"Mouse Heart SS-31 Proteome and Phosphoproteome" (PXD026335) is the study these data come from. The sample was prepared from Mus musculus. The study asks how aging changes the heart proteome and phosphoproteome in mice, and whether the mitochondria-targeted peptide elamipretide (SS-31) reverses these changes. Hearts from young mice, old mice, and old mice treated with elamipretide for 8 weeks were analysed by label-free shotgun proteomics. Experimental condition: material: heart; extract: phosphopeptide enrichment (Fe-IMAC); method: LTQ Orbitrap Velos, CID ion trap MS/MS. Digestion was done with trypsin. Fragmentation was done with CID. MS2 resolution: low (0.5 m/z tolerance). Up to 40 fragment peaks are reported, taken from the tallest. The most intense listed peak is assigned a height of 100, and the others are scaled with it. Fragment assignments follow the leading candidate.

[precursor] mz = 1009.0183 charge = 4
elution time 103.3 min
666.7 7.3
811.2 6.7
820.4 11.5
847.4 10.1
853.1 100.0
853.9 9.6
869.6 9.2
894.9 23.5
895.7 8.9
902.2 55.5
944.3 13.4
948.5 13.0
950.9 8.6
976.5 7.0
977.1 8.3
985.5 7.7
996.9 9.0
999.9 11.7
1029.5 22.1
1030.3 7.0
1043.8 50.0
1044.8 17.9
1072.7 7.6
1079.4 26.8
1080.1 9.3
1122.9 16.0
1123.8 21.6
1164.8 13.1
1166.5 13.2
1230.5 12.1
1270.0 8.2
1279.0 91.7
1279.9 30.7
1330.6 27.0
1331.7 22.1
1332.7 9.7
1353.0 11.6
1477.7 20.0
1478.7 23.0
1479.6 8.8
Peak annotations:
| m/z | ion |
|---|---|
| 811.2 | y15²⁺ |
| 853.1 | y25³⁺ |
| 902.2 | y26³⁺ or y27-H3PO4³⁺ |
| 944.3 | y17²⁺ |
| 948.5 | b8 |
| 985.5 | y9 |
| 996.9 | y29³⁺ or y30-H3PO4³⁺ |
| 1029.5 | y30³⁺ |
| 1043.8 | y19²⁺ |
| 1072.7 | y31³⁺ |
| 1079.4 | y20²⁺ |
| 1122.9 | y21²⁺ |
| 1123.8 | b22²⁺ |
| 1166.5 | y22²⁺ |
| 1230.5 | y24²⁺ |
| 1279.0 | y25²⁺ |
| 1330.6 | b12 |
| 1331.7 | b12 iso1 |
| 1353.0 | y27-H3PO4²⁺ |
| 1477.7 | b13 |
| 1478.7 | b13 iso1 |
Top candidate: EATLQFEEPEGVFPGASSAAQVS[Phospho]PVTIKPLITLTAEPK
Match confidence: 65%
Runners-up: EATLQFEEPEGVFPGASSAAQVSPVTIKPLITLT[Phospho]AEPK (10%); EATLQFEEPEGVFPGASSAAQVSPVTIKPLIT[Phospho]LTAEPK (10%); anything else (15%)
Source protein: Titin (Ttn, A2ASS6)
Measured neutral mass: 4032.044 Da